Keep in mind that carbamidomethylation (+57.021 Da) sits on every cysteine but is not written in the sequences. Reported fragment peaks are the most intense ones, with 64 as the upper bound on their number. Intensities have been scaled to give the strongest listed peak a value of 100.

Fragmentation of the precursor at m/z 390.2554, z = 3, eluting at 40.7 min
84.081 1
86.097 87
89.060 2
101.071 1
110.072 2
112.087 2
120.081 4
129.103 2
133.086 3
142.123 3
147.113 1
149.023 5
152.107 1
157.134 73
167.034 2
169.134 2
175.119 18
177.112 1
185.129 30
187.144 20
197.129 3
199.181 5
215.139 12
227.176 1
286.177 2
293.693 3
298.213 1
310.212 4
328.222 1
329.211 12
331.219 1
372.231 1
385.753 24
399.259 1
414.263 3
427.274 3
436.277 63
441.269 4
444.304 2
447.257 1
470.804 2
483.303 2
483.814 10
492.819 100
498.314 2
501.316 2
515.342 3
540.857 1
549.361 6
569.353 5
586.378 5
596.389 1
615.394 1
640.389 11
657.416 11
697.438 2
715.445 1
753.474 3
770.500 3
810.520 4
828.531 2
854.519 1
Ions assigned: 86.097 (imm(L/I)); 112.087 (imm(R-NH3)); 157.134 (a2); 175.119 (y1); 185.129 (b2); 187.144 (LT-CO internal); 197.129 (LT-H2O internal); 199.181 (LL-CO internal); 215.139 (LT internal); 227.176 (LL internal); 286.177 (TIA internal); 293.693 (y5++); 298.213 (b3); 310.212 (LLT-H2O internal); 328.222 (LLT internal); 329.211 (y6++); 331.219 (y2); 385.753 (y7++); 399.259 (b4); 427.274 (y3-NH3); 436.277 (y8++); 444.304 (y3); 483.814 (y9-H2O++); 492.819 (y9++); 498.314 (y4-NH3); 515.342 (y4); 549.361 (y10++); 569.353 (y5-NH3); 586.378 (y5); 640.389 (y6-NH3); 657.416 (y6); 753.474 (y7-NH3); 770.500 (y7); 854.519 (y8-NH3)
Call: ALLTIAAAIRR
How sure: 99%
PTMs: none
Formula: C52H97N17O13
Precursor error: -0.7 ppm
Matched intensity: 90%
Cleavages seen: 10 of 10
From protein: Gamma-glutamyl phosphate reductase (proA, Q0K710)
Residues: 35-45
Species: Cupriavidus necator

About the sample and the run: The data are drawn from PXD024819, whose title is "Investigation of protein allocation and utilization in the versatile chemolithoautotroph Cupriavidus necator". In terms of species, the sample is from Cupriavidus necator H16. Sample details: strain: H16 (DSM 428); genome: GCA_000009285.2; material: whole cells; setting: chemostat steady state; medium: minimal medium, ammonium limitation (fructose carbon source); dilution rate: 0.25 per hour. Proteins were proteolysed with trypsin. Mass spectrometer Q Exactive HF, fragmentation HCD.